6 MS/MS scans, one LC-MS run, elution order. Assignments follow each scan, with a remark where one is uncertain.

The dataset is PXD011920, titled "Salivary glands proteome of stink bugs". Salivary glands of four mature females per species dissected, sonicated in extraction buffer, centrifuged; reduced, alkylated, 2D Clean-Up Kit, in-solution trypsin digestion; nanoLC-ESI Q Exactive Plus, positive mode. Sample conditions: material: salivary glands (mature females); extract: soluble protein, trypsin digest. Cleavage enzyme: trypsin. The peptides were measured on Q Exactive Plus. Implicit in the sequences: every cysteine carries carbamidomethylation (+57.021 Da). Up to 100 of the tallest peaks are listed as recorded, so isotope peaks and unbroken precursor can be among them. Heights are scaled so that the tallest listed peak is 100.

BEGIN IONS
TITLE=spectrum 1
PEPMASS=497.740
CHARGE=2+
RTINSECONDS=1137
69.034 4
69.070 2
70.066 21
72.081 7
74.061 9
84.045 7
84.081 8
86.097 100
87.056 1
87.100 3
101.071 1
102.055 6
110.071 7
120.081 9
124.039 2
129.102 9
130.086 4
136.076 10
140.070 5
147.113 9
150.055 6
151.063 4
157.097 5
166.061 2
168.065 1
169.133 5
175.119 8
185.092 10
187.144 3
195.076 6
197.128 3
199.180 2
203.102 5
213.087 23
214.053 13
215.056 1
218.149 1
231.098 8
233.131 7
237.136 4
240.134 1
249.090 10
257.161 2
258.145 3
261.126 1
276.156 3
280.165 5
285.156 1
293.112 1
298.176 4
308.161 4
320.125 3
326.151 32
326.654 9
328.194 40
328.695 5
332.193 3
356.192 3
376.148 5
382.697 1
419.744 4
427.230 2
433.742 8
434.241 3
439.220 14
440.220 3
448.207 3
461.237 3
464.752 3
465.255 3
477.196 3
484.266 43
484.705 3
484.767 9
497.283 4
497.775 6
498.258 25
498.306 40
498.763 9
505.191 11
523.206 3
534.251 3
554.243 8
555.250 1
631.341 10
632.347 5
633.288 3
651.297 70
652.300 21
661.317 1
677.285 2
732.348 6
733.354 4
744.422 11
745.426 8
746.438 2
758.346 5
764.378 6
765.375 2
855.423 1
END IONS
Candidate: ETIPDYEK - 95%
PTMs: none; Residues the ladder does not order: E1-T2
Fragment annotation: y1+ 147.113; y2+ 276.156; y3+ 439.220; y4+ 554.243; y5+ 651.297; y5++ 326.151; y6+ 764.378; y6++ 382.697; b2+ 231.098; y1-H2O+ 129.102; y1-NH3+ 130.086; y2-H2O+ 258.145; y5-H2O+ 633.288; b2-H2O+ 213.087; a1+ 102.055; a2+ 203.102; internal-YE 293.112; internal-PDY 376.148; internal-PDYE 505.191; immonium P 70.066; immonium T 74.061; immonium E-H2O 84.045; immonium K-NH3 84.081; immonium L/I 86.097; immonium Y 136.076; immonium L/I M+1 87.100; y5++ M+1 326.654; y3+ M+1 440.220; y4+ M+1 555.250; y5+ M+1 652.300

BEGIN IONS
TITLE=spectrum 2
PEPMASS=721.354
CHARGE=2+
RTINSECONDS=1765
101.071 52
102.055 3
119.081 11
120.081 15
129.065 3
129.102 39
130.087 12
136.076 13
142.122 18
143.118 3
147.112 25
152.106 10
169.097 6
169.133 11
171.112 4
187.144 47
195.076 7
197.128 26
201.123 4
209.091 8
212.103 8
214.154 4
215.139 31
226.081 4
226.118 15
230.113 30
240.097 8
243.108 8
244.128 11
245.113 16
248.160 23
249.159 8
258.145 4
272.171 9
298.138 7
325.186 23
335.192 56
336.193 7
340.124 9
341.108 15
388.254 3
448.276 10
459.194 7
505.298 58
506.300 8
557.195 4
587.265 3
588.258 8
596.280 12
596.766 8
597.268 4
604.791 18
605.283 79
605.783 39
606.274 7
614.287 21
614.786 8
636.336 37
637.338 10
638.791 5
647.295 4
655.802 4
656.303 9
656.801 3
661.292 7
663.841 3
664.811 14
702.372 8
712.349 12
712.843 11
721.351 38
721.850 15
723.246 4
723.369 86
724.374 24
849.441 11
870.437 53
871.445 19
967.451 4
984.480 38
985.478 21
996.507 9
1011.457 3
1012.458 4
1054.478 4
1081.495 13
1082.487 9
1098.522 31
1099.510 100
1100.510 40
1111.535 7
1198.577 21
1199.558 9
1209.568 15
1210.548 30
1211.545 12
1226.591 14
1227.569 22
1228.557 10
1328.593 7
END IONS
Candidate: DKSDFFADQLQK - 90%
PTMs: none; Residues the ladder does not order: A7-Q9, L10-Q11
Fragment annotation: y1+ 147.112; y3+ 388.254; y6+ 702.372; y7+ 849.441; y8+ 996.507; y9+ 1111.535; y10+ 1198.577; y11++ 663.841; b2+ 244.128; y1-H2O+ 129.102; y1-NH3+ 130.087; y2-NH3+ 258.145; b2-H2O+ 226.118; parent-H2O++ 712.349; parent++ 721.351; immonium Q 101.071; immonium F 120.081; parent++ M+1 721.850
Looks chimeric with: LTQNNFSMGLSTK, 2+, precursor 720.86. Ions: b2+ 215.139; y2+ 248.160; y3+ 335.192; y4+ 448.276; y5+ 505.298; y6+ 636.336; y7+ 723.369; y8+ 870.437; y9+ 984.480; y10+ 1098.522

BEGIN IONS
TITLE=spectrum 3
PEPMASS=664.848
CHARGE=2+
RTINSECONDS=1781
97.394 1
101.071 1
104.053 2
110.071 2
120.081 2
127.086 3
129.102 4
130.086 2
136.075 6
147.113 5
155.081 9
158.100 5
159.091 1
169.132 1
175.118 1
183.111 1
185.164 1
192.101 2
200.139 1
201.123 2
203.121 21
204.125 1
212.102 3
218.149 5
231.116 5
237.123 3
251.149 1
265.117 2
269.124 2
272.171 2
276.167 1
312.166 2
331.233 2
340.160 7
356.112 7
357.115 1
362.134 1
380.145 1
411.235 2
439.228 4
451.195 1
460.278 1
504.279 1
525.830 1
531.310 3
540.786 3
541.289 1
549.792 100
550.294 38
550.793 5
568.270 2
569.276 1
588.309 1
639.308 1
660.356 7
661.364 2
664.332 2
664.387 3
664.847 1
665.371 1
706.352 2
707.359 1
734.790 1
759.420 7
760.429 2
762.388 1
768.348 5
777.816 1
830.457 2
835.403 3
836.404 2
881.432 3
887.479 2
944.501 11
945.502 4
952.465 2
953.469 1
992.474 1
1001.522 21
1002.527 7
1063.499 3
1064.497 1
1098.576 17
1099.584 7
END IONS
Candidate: no confident match

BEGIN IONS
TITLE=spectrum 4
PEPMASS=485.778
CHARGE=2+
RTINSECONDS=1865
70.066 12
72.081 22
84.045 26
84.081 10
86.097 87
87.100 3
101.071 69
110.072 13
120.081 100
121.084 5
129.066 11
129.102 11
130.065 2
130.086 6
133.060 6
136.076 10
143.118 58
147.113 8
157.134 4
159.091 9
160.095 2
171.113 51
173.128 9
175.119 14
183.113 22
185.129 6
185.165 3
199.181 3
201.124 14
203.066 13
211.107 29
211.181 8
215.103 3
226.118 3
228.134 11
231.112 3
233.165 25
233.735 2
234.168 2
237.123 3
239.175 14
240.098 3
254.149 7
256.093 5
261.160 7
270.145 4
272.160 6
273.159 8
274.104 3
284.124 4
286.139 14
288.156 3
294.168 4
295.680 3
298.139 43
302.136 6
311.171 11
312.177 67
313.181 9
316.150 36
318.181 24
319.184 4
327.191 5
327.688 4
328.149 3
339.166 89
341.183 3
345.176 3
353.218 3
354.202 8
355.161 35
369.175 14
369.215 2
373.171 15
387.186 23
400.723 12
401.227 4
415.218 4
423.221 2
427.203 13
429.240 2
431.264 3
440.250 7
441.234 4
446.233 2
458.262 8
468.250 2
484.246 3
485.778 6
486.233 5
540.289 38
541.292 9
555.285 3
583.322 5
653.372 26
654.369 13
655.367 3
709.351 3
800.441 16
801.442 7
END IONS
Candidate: GLFIIDHR - 90%
PTMs: none; Residues the ladder does not order: G1-L2
Fragment annotation: y1+ 175.119; y2+ 312.177; y3+ 427.203; y4+ 540.289; y5+ 653.372; y5++ 327.191; y6+ 800.441; y6++ 400.723; b2+ 171.113; b3+ 318.181; b4+ 431.264; y2-H2O+ 294.168; a2+ 143.118; parent++ 485.778; immonium L/I 86.097; immonium H 110.072; immonium F 120.081; immonium L/I M+1 87.100; immonium F M+1 121.084; y2+ M+1 313.181; b3+ M+1 319.184; y6++ M+1 401.227; y4+ M+1 541.292; y6+ M+1 801.442

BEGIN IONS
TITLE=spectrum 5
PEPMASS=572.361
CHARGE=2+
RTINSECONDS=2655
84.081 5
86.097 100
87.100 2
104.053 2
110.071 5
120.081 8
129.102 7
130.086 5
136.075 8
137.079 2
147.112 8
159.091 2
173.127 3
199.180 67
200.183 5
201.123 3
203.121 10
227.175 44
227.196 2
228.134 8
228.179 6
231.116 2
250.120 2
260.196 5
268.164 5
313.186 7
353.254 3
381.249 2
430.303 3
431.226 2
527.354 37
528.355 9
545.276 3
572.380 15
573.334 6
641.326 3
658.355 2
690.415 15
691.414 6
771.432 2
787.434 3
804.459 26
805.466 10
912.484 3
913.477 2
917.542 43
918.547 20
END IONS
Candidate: LLLNYPGLIK - 99%
PTMs: none; Residues the ladder does not order: none
Fragment annotation: y1+ 147.112; y2+ 260.196; y4+ 430.303; y5+ 527.354; y6+ 690.415; y7+ 804.459; y8+ 917.542; b2+ 227.175; b7+ 771.432; y1-H2O+ 129.102; y1-NH3+ 130.086; y7-NH3+ 787.434; a2+ 199.180; internal-LN 228.134; internal-PGL 268.164; internal-PGLI 381.249; internal-YPGL 431.226; immonium K-NH3 84.081; immonium L/I 86.097; immonium Y 136.075; immonium L/I M+1 87.100; immonium Y M+1 137.079; a2+ M+1 200.183; b2+ M+1 228.179; y5+ M+1 528.355; y6+ M+1 691.414; y7+ M+1 805.466; y8+ M+1 918.547

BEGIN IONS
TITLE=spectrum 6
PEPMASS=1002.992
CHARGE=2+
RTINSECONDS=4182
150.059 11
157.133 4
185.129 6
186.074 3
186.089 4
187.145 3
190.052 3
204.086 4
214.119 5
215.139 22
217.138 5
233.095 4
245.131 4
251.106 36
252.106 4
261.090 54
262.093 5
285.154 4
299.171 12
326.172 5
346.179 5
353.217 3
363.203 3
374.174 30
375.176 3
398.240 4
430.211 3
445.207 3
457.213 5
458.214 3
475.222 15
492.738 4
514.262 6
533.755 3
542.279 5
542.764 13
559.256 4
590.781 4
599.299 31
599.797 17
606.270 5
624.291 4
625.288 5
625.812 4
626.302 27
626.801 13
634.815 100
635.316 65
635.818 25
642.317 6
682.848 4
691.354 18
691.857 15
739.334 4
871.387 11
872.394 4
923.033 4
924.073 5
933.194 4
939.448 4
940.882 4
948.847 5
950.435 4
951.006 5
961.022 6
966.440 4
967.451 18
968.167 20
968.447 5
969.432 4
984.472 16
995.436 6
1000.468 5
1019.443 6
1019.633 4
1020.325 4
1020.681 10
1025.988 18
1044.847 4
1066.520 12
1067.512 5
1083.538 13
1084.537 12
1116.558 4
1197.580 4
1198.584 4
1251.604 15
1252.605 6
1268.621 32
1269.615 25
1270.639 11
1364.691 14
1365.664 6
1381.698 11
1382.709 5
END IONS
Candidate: ALTNNQNDIVNAIMELTM - 99%
PTMs: none; Residues the ladder does not order: A1-L2, T3-N5, N7-D8, M14-L16
Fragment annotation: y1+ 150.059; y2+ 251.106; b2+ 185.129; b5+ 514.262; b6+ 642.317; b8+ 871.387; b9+ 984.472; b10+ 1083.538; b11+ 1197.580; b12+ 1268.621; b13+ 1381.698; y2-H2O+ 233.095; y3-H2O+ 346.179; y4-H2O+ 475.222; b6-NH3+ 625.288; b7-NH3+ 739.334; b9-NH3+ 967.451; b10-NH3+ 1066.520; b12-NH3+ 1251.604; b13-NH3+ 1364.691; a2+ 157.133; internal-VNA 285.154; internal-NAI 299.171; internal-IME 374.174; internal-IVNA 398.240; internal-NAIM 430.211; internal-AIME 445.207; internal-IME M+1 375.176; b8+ M+1 872.394; b9-NH3+ M+1 968.447; b10+ M+1 1084.537; b11+ M+1 1198.584; b12-NH3+ M+1 1252.605; b12+ M+1 1269.615; b13+ M+1 1382.709